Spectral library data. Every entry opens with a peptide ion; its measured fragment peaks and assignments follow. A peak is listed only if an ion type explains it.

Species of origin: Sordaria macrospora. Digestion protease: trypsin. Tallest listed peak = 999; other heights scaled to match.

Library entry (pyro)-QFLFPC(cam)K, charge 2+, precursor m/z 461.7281
70.065	91	imm(P)
84.045	12	a1
84.081	12	imm(K-NH3)
86.097	819	imm(L/I)
120.081	729	imm(F)
130.086	11	y1-NH3
133.043	11	imm(C(cam))
147.113	49	y1
230.095	132	internal-PC(cam)-CO
231.113	108	a2
233.163	92	internal-FL-CO
245.130	13	internal-FP
258.090	277	internal-PC(cam)
259.107	27	b2
261.159	14	internal-FL
289.132	32	y2-H2O
307.143	234	y2
344.197	33	a3
372.189	92	b3
386.182	27	y3-H2O
404.196	999	y3
551.267	189	y4
How sure: 0.99

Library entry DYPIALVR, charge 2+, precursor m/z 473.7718
70.065	410	imm(P)
72.081	21	imm(V)
86.097	67	imm(L/I)
136.076	123	imm(Y)
175.119	107	y1
183.149	522	internal-PI-CO
211.144	167	internal-PI
251.103	876	a2
257.162	28	y2-NH3
274.186	35	y2
279.097	59	b2
282.181	64	internal-PIA
334.726	655	y6 2+
370.246	12	y3-NH3
376.150	12	b3
387.271	92	y3
395.264	46	internal-PIAL
441.282	17	y4-NH3
458.308	953	y4
571.392	493	y5
651.417	15	y6-NH3
668.443	999	y6
How sure: 0.99

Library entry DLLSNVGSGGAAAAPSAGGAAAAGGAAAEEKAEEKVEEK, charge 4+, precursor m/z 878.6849
257.126	38	internal-GGAA
342.203	135	b3
405.198	45	y3
441.209	78	internal-PSAGGA
504.266	47	y4
625.320	90	b6-NH3
642.346	307	b6
890.435	39	y7
900.433	42	b10
944.474	142	y19 2+
961.478	75	y8
971.475	227	b11
1024.496	39	b12-H2O
1025.482	65	b12-NH3
1042.514	182	b12
1089.569	45	y9
1113.549	124	b13
1116.046	95	y24 2+
1164.582	651	y25 2+
1167.564	103	b14-NH3
1184.590	120	b14
1218.617	66	y10
1347.654	48	y11
1418.685	90	y12
1617.778	66	y15
1674.800	343	y16
1745.859	296	y17
1816.892	356	y18
1958.941	120	y20
2015.986	310	y21
2073.012	900	y22
2144.047	359	y23
2310.124	226	y25-H2O
2328.130	999	y25
2399.177	384	y26
2470.201	167	y27
How sure: 0.99

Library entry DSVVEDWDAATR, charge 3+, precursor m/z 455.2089
102.055	23	imm(E)
158.092	40	y1-NH3
159.077	58	internal-DA-CO
159.091	626	imm(W)
171.149	108	internal-VV-CO
175.071	205	a2
175.119	178	y1
185.056	48	b2-H2O
187.070	24	internal-DA
199.144	70	internal-VV
201.123	320	internal-VE-CO
203.066	161	b2
227.066	22	internal-ED-H2O
229.118	183	internal-VE
245.077	27	internal-ED
259.140	92	y2-NH3
276.167	224	y2
284.124	472	b3-H2O
302.138	262	b3
330.177	24	y3-NH3
344.144	131	internal-VED
347.204	488	y3
401.203	135	b4
418.240	999	y4
443.211	27	internal-VVED
515.255	93	y5-H2O
533.267	760	y5
546.186	23	internal-EDWD
719.345	127	y6
834.373	160	y7
945.404	33	y8-H2O
963.416	135	y8
How sure: 0.99

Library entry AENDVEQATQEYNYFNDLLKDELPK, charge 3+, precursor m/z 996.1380
226.155	149	y2-H2O
229.118	46	internal-VE
230.077	251	internal-ND
240.097	82	internal-EQ-H2O
244.165	999	y2
258.109	106	internal-EQ
283.141	53	internal-YF-CO
311.134	65	internal-YF
315.129	116	b3
329.145	243	internal-NDV
341.108	45	internal-END-H2O
357.247	107	y3
359.116	39	internal-END
421.171	40	internal-QEY
430.154	617	b4
486.299	186	y4
501.228	219	a5
512.199	90	b5-NH3
529.223	238	b5
601.318	180	y5
641.246	41	b6-NH3
658.268	75	b6
729.414	173	y6
769.307	43	b7-NH3
842.489	163	y7
955.569	169	y8
1070.593	136	y9
1101.034	58	y18 2+
1156.557	53	y19-NH3 2+
1184.634	237	y10
1221.080	110	y20-NH3 2+
1331.729	390	y11
1494.760	242	y12
1608.786	231	y13
1771.876	63	y14
1900.905	117	y15
2458.168	426	y20
How sure: 0.99